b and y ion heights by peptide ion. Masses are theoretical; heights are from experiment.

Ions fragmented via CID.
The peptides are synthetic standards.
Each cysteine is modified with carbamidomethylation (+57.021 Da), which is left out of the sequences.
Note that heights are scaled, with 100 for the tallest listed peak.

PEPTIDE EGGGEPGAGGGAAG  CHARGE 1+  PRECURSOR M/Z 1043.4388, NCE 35
```text
> 614.289:2 [y9]
> 655.268:17 [b8]
> 712.290:11 [b9]
> 743.332:6 [y10]
> 769.311:19 [b10]
> 800.353:6 [y11]
> 826.333:15 [b11]
> 857.375:33 [y12]
> 897.370:57 [b12]
> 968.407:100 [b13]
```

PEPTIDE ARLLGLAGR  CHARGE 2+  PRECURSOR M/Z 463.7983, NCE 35
```text
> 175.119:16 [y1]
> 208.634:1 [y4++]
> 227.660:2 [b4++]
> 228.146:21 [b2]
> 232.140:5 [y2]
> 303.178:14 [y3]
> 341.230:7 [b3]
> 416.262:13 [y4]
> 428.280:9 [y8++]
> 454.314:36 [b4]
> 473.283:62 [y5]
> 511.335:7 [b5]
> 586.367:52 [y6]
> 624.419:29 [b6]
> 695.456:39 [b7]
> 699.451:100 [y7]
> 752.478:40 [b8]
```

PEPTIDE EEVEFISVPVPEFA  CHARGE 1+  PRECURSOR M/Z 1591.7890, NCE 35
```text
> 463.219:14 [y4]
> 634.272:1 [b5]
> 659.340:100 [y6]
> 747.356:5 [b6]
> 758.408:9 [y7]
> 834.388:5 [b7]
> 845.440:11 [y8]
> 933.456:28 [b8]
> 958.524:4 [y9]
> 1030.509:3 [b9]
> 1105.593:3 [y10]
> 1129.578:10 [b10]
> 1234.635:2 [y11]
> 1355.673:3 [b12]
> 1462.746:4 [y13]
> 1502.741:7 [b13]
```

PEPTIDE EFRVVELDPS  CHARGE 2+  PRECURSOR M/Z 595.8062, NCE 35
```text
> 203.103:47 [y2]
> 318.130:19 [y3]
> 431.214:13 [y4]
> 433.219:3 [b3]
> 494.759:18 [b8++]
> 531.285:2 [y9++]
> 532.288:4 [b4]
> 543.285:44 [b9++]
> 560.256:13 [y5]
> 631.356:13 [b5]
> 659.325:2 [y6]
> 758.393:2 [y7]
> 760.399:8 [b6]
> 873.483:33 [b7]
> 988.510:100 [b8]
```

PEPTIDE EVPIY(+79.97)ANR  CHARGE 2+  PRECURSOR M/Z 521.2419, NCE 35
```text
> 229.118:2 [b2]
> 407.186:100 [y6++]
> 603.229:2 [y4]
> 813.365:7 [y6]
```

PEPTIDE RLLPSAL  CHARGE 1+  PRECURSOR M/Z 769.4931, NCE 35
```text
> 270.192:17 [b2]
> 290.171:3 [y3]
> 383.277:53 [b3]
> 387.224:100 [y4]
> 480.329:6 [b4]
> 500.308:25 [y5]
> 567.361:36 [b5]
> 613.392:12 [y6]
> 638.398:99 [b6]
```

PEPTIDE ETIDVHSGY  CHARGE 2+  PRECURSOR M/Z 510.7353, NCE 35
```text
> 182.081:8 [y1]
> 231.098:2 [b2]
> 239.103:2 [y2]
> 326.135:20 [y3]
> 395.690:17 [y7++]
> 459.209:1 [b4]
> 463.194:100 [y4]
> 562.262:38 [y5]
> 677.289:71 [y6]
> 695.336:1 [b6]
> 790.373:12 [y7]
> 839.389:2 [b8]
```

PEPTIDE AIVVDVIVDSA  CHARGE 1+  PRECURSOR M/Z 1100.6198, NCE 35
```text
> 383.265:3 [b4]
> 498.292:11 [b5]
> 597.361:32 [b6]
> 603.335:2 [y6]
> 710.445:69 [b7]
> 718.362:1 [y7]
> 809.513:64 [b8]
> 817.430:2 [y8]
> 916.499:2 [y9]
> 924.540:48 [b9]
> 1011.572:100 [b10]
> 1029.583:1 [y10]
```

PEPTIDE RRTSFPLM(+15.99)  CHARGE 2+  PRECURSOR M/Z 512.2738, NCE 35
```text
> 166.053:12 [y1]
> 251.148:4 [b4++]
> 279.137:4 [y2]
> 313.210:10 [b2]
> 324.682:8 [b5++]
> 373.209:14 [b6++]
> 376.190:45 [y3]
> 414.257:4 [b3]
> 429.751:100 [b7++]
> 434.223:6 [y7++]
> 501.289:27 [b4]
> 523.258:10 [y4]
> 610.291:4 [y5]
> 648.358:16 [b5]
> 711.338:4 [y6]
> 858.494:6 [b7]
> 867.439:2 [y7]
```

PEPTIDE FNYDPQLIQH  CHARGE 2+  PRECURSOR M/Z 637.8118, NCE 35
```text
> 262.119:39 [b2]
> 284.135:7 [y2]
> 368.211:5 [y6++]
> 397.219:15 [y3]
> 425.182:14 [b3]
> 425.725:4 [y7++]
> 507.256:12 [y8++]
> 510.303:11 [y4]
> 540.209:49 [b4]
> 564.278:9 [y9++]
> 735.415:100 [y6]
> 765.320:8 [b6]
> 850.442:49 [y7]
> 878.404:19 [b7]
> 991.488:13 [b8]
> 1013.505:86 [y8]
> 1119.547:5 [b9]
> 1127.548:2 [y9]
```

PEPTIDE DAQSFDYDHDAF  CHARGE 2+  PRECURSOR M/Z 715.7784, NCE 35
```text
> 237.123:1 [y2]
> 315.130:12 [b3]
> 352.150:2 [y3]
> 384.153:6 [y6++]
> 402.162:12 [b4]
> 441.667:1 [y7++]
> 489.209:6 [y4]
> 515.201:2 [y8++]
> 540.207:10 [b9++]
> 549.230:13 [b5]
> 558.717:14 [y9++]
> 597.720:12 [b10++]
> 604.236:17 [y5]
> 622.746:58 [y10++]
> 633.239:74 [b11++]
> 658.265:7 [y11++]
> 664.257:14 [b6]
> 767.299:25 [y6]
> 827.321:9 [b7]
> 882.326:67 [y7]
> 942.348:5 [b8]
> 1029.395:35 [y8]
> 1079.406:5 [b9]
> 1116.427:100 [y9]
> 1194.433:8 [b10]
> 1244.485:3 [y10]
> 1265.471:64 [b11]
```